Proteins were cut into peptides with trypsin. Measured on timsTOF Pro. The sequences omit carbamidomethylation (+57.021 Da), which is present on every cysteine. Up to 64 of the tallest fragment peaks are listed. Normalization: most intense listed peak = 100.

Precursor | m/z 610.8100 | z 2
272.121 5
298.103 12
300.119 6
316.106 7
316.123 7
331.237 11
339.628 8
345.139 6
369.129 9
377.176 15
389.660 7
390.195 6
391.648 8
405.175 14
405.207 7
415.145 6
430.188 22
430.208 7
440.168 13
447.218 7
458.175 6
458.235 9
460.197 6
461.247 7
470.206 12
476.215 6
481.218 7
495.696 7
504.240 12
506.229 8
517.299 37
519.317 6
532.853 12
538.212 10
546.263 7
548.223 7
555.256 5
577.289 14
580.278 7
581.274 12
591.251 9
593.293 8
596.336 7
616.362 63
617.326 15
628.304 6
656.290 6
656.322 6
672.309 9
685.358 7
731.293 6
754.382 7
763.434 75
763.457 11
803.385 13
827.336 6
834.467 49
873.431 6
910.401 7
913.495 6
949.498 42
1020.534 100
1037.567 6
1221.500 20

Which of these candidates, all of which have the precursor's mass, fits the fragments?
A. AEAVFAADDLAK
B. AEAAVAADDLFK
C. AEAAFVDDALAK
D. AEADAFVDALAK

AEADAFVDALAK, listed as D. Looking at matched b and y ions, we get 4 for A, 4 for B, 5 for C and 8 for D.

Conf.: 0.99
Ions assigned: 272.121 -> b(3); 331.237 -> y(3); 405.175 -> ADAF internal; 517.299 -> y(5); 616.362 -> y(6); 763.434 -> y(7); 834.467 -> y(8); 949.498 -> y(9); 1020.534 -> y(10)